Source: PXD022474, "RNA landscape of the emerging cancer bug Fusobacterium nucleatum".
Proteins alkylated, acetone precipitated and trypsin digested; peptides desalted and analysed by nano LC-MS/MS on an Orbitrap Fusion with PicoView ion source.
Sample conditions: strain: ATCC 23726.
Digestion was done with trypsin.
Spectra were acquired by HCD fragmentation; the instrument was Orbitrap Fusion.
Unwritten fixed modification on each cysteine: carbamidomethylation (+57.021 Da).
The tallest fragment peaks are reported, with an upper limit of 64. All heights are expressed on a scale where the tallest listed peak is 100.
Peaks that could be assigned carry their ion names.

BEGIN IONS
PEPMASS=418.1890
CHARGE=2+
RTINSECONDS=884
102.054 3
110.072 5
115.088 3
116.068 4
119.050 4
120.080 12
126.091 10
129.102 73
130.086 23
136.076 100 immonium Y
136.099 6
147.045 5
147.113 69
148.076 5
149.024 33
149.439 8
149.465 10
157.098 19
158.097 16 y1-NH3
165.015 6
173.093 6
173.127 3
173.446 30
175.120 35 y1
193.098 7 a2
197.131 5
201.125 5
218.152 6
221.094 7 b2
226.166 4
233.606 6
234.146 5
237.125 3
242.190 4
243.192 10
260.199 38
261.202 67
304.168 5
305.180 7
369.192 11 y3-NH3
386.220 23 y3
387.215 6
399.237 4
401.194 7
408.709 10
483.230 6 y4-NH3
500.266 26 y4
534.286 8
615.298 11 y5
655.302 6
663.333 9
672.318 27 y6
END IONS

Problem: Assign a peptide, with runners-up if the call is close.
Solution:
  YGDNPNR (confidence 95%)

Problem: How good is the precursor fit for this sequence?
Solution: Compared with the calculated m/z (418.1883), the error amounts to +1.7 ppm.